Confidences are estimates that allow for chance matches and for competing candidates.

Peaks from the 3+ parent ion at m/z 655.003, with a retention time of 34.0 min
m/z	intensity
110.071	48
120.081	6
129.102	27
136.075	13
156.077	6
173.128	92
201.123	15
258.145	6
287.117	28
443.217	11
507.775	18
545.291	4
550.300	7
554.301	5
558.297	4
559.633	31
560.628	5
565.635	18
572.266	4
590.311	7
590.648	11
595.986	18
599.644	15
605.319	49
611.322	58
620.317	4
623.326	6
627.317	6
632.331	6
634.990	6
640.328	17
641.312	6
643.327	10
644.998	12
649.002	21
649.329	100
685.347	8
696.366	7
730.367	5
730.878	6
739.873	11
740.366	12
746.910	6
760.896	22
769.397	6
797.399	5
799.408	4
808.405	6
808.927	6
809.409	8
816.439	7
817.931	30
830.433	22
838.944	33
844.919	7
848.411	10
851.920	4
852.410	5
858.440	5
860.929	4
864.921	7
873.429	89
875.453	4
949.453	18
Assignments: immonium H = 110.071 | immonium Y = 136.075 | a2 = 173.128 | b2 = 201.123 | b3 = 258.145 | y2 = 287.117 | y3 = 443.217 | b10++ = 507.775 | b6-H2O = 554.301 | b11++ = 558.297 | y4 = 572.266 | precursor-H2O+++ = 649.002 | precursor-NH3+++ = 649.329 | y5 = 685.347 | b13++ = 696.366 | y12++ = 739.873 | b14++ = 760.896 | b8-H2O = 769.397 | y13-NH3++ = 809.409 | b15-NH3++ = 830.433 | b15++ = 838.944 | y14-NH3++ = 844.919 | y6 = 848.411 | b9 = 858.440 | y15-NH3++ = 873.429 | y7 = 949.453
Best candidate: SIGARSQSARTYLERHM
Certainty: 99%
Close rivals: none found
Modifications: none; Explained intensity: 58%; Bonds covered: 10 of 16; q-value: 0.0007; Protein match: Proteasome subunit alpha type-1 (PSMA1, P25786)

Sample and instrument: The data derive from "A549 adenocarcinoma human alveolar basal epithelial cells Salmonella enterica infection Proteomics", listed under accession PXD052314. The study's record names Escherichia coli and Homo sapiens. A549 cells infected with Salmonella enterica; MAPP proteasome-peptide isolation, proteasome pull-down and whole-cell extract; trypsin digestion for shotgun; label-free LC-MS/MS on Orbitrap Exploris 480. Sample details: strain: A549; material: cells. Digestion protocol: none (no protease). Fragmentation by HCD; spectra measured on Orbitrap Exploris 480.